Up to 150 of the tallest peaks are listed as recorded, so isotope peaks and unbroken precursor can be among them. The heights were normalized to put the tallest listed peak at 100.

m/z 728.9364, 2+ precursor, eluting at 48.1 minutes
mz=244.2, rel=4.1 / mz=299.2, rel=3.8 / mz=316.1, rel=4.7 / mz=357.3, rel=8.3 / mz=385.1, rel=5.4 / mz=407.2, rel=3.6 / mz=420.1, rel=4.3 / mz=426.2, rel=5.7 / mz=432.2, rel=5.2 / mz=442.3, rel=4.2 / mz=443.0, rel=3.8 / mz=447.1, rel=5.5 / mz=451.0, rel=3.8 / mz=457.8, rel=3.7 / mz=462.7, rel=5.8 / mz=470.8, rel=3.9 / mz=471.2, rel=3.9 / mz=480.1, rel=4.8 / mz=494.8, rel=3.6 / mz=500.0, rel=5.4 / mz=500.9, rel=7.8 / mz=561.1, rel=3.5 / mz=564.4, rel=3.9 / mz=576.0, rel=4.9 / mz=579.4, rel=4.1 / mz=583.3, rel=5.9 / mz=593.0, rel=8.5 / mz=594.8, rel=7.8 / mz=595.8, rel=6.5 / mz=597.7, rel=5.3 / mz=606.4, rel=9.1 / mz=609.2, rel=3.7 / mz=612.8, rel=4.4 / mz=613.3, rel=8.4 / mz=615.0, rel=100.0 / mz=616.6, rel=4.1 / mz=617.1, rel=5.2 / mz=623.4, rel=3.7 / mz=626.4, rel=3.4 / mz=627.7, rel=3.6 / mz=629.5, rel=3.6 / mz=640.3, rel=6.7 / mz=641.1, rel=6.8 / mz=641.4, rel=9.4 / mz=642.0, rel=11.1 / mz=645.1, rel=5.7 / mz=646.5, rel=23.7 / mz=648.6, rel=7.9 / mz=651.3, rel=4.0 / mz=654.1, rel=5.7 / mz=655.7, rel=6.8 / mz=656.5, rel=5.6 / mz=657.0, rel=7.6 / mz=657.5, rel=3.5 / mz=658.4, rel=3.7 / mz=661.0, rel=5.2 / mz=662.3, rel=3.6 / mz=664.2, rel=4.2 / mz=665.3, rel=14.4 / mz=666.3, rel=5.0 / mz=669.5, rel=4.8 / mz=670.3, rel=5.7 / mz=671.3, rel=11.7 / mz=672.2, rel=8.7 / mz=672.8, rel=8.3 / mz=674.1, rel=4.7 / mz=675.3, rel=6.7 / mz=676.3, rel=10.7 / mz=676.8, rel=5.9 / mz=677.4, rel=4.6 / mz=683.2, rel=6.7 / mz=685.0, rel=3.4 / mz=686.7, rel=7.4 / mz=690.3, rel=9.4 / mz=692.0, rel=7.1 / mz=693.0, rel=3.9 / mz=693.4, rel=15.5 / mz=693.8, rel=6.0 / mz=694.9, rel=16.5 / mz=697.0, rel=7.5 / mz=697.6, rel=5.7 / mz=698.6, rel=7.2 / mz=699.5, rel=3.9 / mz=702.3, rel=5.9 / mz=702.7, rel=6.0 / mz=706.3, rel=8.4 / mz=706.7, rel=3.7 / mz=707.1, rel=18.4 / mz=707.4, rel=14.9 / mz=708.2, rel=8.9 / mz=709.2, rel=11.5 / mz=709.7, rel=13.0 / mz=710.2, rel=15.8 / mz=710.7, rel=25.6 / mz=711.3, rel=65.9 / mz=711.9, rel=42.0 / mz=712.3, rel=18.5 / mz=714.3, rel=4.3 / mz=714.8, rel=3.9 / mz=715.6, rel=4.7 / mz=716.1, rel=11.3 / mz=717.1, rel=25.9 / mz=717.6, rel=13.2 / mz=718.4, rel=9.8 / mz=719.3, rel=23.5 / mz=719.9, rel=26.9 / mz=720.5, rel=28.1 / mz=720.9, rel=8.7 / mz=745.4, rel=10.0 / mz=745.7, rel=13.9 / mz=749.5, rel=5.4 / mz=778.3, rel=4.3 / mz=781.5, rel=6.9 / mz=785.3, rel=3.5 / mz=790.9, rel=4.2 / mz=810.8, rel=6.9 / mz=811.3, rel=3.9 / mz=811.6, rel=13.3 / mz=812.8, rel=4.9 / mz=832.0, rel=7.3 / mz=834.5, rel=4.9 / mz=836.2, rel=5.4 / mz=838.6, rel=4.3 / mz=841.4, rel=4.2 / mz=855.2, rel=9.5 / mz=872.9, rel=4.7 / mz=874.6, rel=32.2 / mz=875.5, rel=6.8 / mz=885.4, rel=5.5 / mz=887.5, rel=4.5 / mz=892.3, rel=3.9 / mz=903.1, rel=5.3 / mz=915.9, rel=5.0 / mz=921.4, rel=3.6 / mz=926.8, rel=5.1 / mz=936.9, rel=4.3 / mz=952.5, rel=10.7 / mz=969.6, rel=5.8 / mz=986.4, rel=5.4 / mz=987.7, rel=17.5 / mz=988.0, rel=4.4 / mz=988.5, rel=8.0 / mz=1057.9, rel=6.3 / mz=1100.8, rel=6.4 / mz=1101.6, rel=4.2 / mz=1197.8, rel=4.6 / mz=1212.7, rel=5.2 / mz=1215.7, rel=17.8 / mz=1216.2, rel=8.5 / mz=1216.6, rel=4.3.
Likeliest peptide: IKDILEVPTTSLK 0.99
Elemental formula: C66H117N15O21 | Cleavages seen: 7 of 12 | Source protein: Hexokinase-1 (HXK1, Q42525) | Organism: Arabidopsis thaliana | Measured neutral mass: 1455.858 Da
Assignments: 357.3 b3 | 646.5 y6 | 672.8 y12 2+ | 719.9 precursor-H2O 2+ | 745.7 y7 | 811.6 b7 | 874.6 y8 | 875.5 y8 M+1 | 987.7 y9 | 1100.8 y10 | 1101.6 y10 M+1 | 1215.7 y11

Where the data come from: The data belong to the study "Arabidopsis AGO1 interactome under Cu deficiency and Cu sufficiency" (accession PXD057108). The sample material stems from Arabidopsis thaliana. The study searches for proteins interacting with ARGONAUTE 1 (AGO1) in Arabidopsis seedlings grown under copper deficiency or copper sufficiency. Twin-Strep-tagged AGO1 complexes from independent transgenic lines were affinity purified and identified by tandem MS, with a TST-GFP line as a control for nonspecific binding. The proteins had been digested by trypsin. Instrument used: Orbitrap Fusion. Fragmentation used: CID. Fragment masses are of low resolution, good to about 0.5 m/z.